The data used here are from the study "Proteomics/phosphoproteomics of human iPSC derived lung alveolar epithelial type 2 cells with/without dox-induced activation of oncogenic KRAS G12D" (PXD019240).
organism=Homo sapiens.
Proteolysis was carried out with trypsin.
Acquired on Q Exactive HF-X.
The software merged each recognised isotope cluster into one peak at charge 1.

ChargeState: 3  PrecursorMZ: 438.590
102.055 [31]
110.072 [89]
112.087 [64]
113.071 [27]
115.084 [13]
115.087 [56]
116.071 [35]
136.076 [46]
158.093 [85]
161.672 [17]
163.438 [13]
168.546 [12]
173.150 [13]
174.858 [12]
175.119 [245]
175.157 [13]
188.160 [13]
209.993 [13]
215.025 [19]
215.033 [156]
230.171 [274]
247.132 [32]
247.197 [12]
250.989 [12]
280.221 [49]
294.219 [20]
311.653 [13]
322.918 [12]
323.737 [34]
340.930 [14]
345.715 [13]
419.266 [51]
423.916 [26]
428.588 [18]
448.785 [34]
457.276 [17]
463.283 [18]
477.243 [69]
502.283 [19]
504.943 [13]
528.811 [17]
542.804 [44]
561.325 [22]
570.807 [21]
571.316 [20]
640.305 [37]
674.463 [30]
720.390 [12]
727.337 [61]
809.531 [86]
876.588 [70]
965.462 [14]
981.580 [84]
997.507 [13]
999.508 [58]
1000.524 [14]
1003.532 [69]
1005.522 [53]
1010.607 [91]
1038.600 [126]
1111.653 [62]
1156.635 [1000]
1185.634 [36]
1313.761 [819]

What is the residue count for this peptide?
Its length is 8 residues.

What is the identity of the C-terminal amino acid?
Arginine [R].

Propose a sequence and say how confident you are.
  [+229.1629]-K[+229.1629]SYSGGTR (confidence 99%)

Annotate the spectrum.
mz,ion
1313.761,precursor
230.171,cleaved tag
175.119,y1
1038.600,b6
1010.607,a6
809.531,a3
158.093,y1-NH3
981.580,b5
477.243,y5
112.087,Imm-R-NH3
727.337,y7
419.266,b3++
136.076,Imm-Y
640.305,y6
674.463,b2
561.325,b7-H2O++
294.219,b1++
311.653,y6-H2O++

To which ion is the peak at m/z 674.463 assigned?
The signal at m/z 674.463 corresponds to b2, namely the first 2 residues (KS), charge 1+.

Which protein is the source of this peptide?
Septin-9 (SEPTIN9, Q9UHD8), residues 3 to 10.